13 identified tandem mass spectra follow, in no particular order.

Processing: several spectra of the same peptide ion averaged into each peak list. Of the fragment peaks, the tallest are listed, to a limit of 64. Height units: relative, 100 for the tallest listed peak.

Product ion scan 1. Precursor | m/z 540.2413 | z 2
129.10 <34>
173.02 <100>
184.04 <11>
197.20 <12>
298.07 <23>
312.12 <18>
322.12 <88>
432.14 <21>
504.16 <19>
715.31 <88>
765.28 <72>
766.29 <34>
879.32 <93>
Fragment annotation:
  322.12 y2 +FR
  765.28 y6
  879.32 y7 +N
  432.14 y3-H2O
  504.16 y4-NH3
  184.04 b2-NH3
  298.07 b3-NH3
  173.02 a2
  766.29 y6 13C
Matches:
* EANEDAQFR (strong)
Residues the ladder does not order: E1-A2, E4-Q7, F8-R9

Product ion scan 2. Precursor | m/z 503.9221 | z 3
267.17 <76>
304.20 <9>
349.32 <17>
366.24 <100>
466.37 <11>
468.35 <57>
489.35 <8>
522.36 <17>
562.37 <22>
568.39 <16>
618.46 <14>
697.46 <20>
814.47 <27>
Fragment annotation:
  468.35 y4
  267.17 b2 +EH
  366.24 b3 +V
  814.47 b7
Matches:
* EHVVFSDPMALHK (strong)
Residues the ladder does not order: E1-H2, V4-D7, P8-M9, A10-K13

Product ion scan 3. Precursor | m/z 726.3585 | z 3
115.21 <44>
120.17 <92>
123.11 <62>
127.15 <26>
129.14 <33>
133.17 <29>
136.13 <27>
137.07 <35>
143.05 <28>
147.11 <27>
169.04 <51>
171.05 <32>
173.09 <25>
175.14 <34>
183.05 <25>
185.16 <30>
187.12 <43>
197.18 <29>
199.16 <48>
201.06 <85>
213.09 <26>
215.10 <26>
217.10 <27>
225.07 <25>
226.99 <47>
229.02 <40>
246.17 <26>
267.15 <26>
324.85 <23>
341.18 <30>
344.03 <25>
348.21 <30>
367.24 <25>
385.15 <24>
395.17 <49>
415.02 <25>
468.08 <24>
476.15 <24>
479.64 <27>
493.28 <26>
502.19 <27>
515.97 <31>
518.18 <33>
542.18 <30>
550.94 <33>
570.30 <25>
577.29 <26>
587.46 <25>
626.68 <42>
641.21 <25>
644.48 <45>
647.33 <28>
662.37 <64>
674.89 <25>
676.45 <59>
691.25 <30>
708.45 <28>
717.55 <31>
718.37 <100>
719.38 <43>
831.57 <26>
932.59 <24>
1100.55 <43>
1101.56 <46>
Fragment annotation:
  175.14 y1 +R
  518.18 y4 +LTE
  647.33 y5 +E
  718.37 y6 +A
  831.57 y7 +L
  932.59 y8 +T
  1100.55 y10 +PA
  550.94 y10++
  674.89 y12++ +TF
  229.02 b2 +DL
  344.03 b3 +D
  570.30 b5 +PE
  201.06 a2
  120.17 Imm-F
  719.38 y6 13C
Matches:
* DLDPESATTFPATLAELTER (very strong)
Residues the ladder does not order: D1-L2, P4-E5, S6-T8, T9-F10, P11-A12, L17-E19

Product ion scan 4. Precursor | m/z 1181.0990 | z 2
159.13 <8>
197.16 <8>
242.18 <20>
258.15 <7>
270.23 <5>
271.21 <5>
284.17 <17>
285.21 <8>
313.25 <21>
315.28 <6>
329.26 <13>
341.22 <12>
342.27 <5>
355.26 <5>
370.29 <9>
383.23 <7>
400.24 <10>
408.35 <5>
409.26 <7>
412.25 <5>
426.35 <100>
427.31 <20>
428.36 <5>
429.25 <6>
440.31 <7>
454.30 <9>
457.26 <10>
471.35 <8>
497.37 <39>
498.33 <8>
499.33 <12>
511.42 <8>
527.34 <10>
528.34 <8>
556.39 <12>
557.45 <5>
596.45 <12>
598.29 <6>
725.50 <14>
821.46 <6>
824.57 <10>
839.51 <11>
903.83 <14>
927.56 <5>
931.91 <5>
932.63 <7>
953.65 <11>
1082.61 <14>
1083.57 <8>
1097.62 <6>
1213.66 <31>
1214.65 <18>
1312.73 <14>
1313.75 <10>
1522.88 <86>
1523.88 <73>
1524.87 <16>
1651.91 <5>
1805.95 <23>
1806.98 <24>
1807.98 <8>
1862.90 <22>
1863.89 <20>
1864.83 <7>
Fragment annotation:
  329.26 y3 +PGR
  426.35 y4 +P
  497.37 y5 +A
  596.45 y6 +V
  725.50 y7 +E
  824.57 y8 +V
  953.65 y9 +E
  1082.61 y10 +E
  1213.66 y11 +M
  1312.73 y12 +V
  1522.88 y14 +PL
  1651.91 y15 +E
  1805.95 y17 +PG
  903.83 y17++
  1862.90 y18 +G
  931.91 y18++
  242.18 b3 +AAV
  313.25 b4 +A
  499.33 b5 +W
  556.39 b6 +G
  839.51 b9 +PGE
  408.35 y4-H2O
  409.26 y4-NH3
  598.29 y11-H2O++
  821.46 b9-H2O
  471.35 a5
  159.13 Imm-W
  427.31 y4 13C
  498.33 y5 13C
  557.45 b6 13C
  1083.57 y10 13C
  1214.65 y11 13C
  1313.75 y12 13C
  1523.88 y14 13C
  1806.98 y17 13C
  1863.89 y18 13C
Matches:
* AAVAWGPGEPLVMEEVEVAPPGR (very strong)
Residues the ladder does not order: A1-V3, P7-G8, P10-L11, P21-R23

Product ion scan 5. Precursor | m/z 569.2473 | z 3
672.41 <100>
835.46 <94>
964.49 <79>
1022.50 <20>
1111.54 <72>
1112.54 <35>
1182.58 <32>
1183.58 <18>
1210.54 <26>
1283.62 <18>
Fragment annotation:
  672.41 y6
  835.46 y7 +Y
  964.49 y8 +E
  1111.54 y9 +F
  1182.58 y10 +A
  1283.62 y11 +T
  1210.54 b11-H2O
  1112.54 y9 13C
  1183.58 y10 13C
Matches:
* AYGMTAFEYHGTDSR (strong)
Residues the ladder does not order: A1-M4, H10-R15

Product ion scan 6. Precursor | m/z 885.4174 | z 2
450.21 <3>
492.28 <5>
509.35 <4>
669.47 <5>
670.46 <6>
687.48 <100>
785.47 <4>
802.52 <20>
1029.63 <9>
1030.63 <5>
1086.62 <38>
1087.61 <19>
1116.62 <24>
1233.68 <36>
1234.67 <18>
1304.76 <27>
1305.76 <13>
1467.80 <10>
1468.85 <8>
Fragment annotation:
  687.48 y6
  802.52 y7 +D
  1029.63 y9 +NI
  1086.62 y10 +G
  1233.68 y11 +F
  1304.76 y12 +A
  1467.80 y13 +Y
  669.47 y6-H2O
  670.46 y6-NH3
  785.47 y7-NH3
  509.35 a5
  1030.63 y9 13C
  1087.61 y10 13C
  1234.67 y11 13C
  1305.76 y12 13C
  1468.85 y13 13C
Matches:
* C(cam)AAYAFGNIDPTNISR (strong)
Residues the ladder does not order: C1-A3, N8-I9, P11-R16

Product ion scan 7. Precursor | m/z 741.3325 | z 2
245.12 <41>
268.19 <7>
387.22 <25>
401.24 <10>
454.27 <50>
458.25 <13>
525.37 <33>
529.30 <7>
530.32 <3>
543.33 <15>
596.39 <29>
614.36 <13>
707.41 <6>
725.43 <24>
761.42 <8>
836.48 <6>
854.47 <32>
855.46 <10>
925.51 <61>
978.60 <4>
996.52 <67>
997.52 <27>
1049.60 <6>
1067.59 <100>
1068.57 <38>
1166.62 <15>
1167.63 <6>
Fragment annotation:
  454.27 y3 +FC(cam)K
  525.37 y4 +A
  596.39 y5 +A
  725.43 y6 +E
  854.47 y7 +E
  925.51 y8 +A
  996.52 y9 +A
  1067.59 y10 +A
  1166.62 y11 +V
  245.12 b2 +ED
  707.41 y6-H2O
  836.48 y7-H2O
  978.60 y9-H2O
  1049.60 y10-H2O
  387.22 a4
  458.25 a5
  529.30 a6
  855.46 y7 13C
  997.52 y9 13C
  1068.57 y10 13C
  1167.63 y11 13C
Matches:
* EDAVAAAEEAAFC(cam)K (very strong)
Residues the ladder does not order: E1-D2, F12-K14

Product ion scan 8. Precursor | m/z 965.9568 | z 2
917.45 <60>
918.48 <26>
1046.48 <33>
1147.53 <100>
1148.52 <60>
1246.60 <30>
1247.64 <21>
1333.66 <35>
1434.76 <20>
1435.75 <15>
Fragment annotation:
  917.45 y9
  1046.48 y10 +E
  1147.53 y11 +T
  1246.60 y12 +V
  1333.66 y13 +S
  1434.76 y14 +T
  918.48 y9 13C
  1148.52 y11 13C
  1247.64 y12 13C
  1435.75 y14 13C
Matches:
* EYGM(ox)TSVTEGIDAIATTR (strong)
Residues the ladder does not order: E1-M4, G10-R18

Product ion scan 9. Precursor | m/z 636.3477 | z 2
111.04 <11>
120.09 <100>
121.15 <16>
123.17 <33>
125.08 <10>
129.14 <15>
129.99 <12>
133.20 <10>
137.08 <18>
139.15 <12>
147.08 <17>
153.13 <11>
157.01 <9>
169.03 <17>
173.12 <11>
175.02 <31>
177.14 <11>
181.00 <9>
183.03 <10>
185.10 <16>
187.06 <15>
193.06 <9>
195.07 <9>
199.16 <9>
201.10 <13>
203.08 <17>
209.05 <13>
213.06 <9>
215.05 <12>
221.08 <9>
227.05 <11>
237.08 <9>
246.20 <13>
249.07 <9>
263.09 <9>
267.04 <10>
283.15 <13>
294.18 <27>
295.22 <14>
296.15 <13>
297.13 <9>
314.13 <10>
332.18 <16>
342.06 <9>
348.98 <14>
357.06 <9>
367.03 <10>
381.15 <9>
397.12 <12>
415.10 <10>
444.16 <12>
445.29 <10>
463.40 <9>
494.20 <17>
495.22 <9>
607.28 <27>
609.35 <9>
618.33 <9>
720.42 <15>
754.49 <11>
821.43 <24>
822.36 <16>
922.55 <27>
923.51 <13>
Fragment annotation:
  147.08 y1 +K
  294.18 y2 +F
  494.20 y4 +SI
  607.28 y5 +I
  720.42 y6 +I
  821.43 y7 +T
  922.55 y8 +T
  203.08 b2 +DS
  185.10 b2-H2O
  332.18 b3-H2O
  175.02 a2
  120.09 Imm-F
  822.36 y7 13C
  923.51 y8 13C
Matches:
* DSFTTIISIFK (very strong)
Residues the ladder does not order: D1-S2, S8-I9

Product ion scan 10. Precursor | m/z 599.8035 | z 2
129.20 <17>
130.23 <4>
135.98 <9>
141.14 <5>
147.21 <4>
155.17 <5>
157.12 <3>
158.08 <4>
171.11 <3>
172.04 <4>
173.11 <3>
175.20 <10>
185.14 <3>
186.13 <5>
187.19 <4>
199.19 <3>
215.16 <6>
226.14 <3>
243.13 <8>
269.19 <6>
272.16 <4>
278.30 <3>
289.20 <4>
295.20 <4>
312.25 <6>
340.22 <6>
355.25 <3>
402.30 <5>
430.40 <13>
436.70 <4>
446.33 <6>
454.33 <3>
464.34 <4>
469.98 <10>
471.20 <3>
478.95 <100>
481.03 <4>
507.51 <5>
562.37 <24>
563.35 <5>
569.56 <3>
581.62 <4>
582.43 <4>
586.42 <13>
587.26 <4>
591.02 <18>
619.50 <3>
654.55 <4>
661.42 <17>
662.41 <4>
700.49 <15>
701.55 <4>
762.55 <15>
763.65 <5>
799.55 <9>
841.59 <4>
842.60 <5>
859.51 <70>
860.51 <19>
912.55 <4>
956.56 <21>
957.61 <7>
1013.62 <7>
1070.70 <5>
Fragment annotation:
  175.20 y1 +R
  289.20 y2 +N
  402.30 y3 +L
  562.37 y4 +C(cam)
  661.42 y5 +V
  762.55 y6 +T
  859.51 y7 +P
  430.40 y7++
  956.56 y8 +P
  478.95 y8++
  1013.62 y9 +G
  1070.70 y10 +G
  129.20 b2 +AG
  186.13 b3 +G
  243.13 b4 +G
  340.22 b5 +P
  157.12 y1-H2O
  272.16 y2-NH3
  841.59 y7-H2O
  469.98 y8-H2O++
  215.16 a4
  312.25 a5
  591.02 prec-H2O++
  563.35 y4 13C
  662.41 y5 13C
  763.65 y6 13C
  860.51 y7 13C
  957.61 y8 13C
Matches:
* AGGGPPTVC(cam)LNR (very strong)
Residues the ladder does not order: A1-G2

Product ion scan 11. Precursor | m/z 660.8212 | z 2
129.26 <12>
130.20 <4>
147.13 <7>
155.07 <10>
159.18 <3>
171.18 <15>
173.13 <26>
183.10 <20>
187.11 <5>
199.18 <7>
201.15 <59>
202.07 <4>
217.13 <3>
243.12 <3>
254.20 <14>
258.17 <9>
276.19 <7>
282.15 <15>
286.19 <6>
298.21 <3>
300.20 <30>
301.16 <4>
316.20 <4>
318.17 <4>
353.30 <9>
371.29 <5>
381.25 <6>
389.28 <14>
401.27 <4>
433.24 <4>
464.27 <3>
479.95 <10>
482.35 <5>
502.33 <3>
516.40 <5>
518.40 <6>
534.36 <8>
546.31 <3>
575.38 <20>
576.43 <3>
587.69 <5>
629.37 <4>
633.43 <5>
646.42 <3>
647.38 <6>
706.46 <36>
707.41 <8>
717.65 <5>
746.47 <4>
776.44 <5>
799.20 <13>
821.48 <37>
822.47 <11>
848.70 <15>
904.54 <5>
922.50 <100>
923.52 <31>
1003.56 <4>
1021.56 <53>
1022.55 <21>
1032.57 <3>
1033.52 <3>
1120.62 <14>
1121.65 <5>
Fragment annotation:
  147.13 y1 +K
  276.19 y2 +E
  389.28 y3 +L
  518.40 y4 +E
  575.38 y5 +G
  706.46 y6 +M
  821.48 y7 +D
  922.50 y8 +T
  1021.56 y9 +V
  1120.62 y10 +V
  201.15 b2 +EA
  300.20 b3 +V
  746.47 b7
  129.26 y1-H2O
  258.17 y2-H2O
  1003.56 y9-H2O
  183.10 b2-H2O
  282.15 b3-H2O
  381.25 b4-H2O
  482.35 b5-H2O
  173.13 a2
  576.43 y5 13C
  707.41 y6 13C
  822.47 y7 13C
  923.52 y8 13C
  1022.55 y9 13C
  1121.65 y10 13C
Matches:
* EAVVTDMGELEK (very strong)
Residues the ladder does not order: E1-A2

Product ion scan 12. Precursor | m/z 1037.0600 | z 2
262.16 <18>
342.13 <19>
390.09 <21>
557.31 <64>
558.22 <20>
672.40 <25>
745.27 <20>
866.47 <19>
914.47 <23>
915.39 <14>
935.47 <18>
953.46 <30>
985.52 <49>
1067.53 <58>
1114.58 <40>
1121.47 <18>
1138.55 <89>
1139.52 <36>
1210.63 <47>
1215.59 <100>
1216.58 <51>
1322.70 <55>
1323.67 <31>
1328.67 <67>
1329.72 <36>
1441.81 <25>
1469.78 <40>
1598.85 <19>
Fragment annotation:
  262.16 y2 +SR
  866.47 y8
  953.46 y9 +S
  1067.53 y10 +N
  1138.55 y11 +A
  1322.70 y13 +LA
  1469.78 y14 +F
  1598.85 y15 +E
  935.47 b8
  1121.47 y11-NH3
  1139.52 y11 13C
  1323.67 y13 13C
Matches:
* DFVLEFLAANSIAAVHLSR (strong)
Residues the ladder does not order: D1-L4, L7-A8, I12-L17, S18-R19

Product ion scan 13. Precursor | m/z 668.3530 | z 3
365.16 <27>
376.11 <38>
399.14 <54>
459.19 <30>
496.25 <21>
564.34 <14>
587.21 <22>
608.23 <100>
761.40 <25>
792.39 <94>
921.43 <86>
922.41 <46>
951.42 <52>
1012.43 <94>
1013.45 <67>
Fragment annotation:
  608.23 y5
  792.39 y7 +AL
  921.43 y8 +E
  459.19 b5
  587.21 b6 +K
  951.42 b10-H2O
  922.41 y8 13C
Matches:
* AGQDSKPALTLEALTSWSK (strong)
Residues the ladder does not order: A1-S5, P7-L11, A13-L14, T15-K19

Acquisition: The sample material stems from Zea mays. Fragmentation used: HCD. The fragment scans are low resolution (about ±0.5 m/z).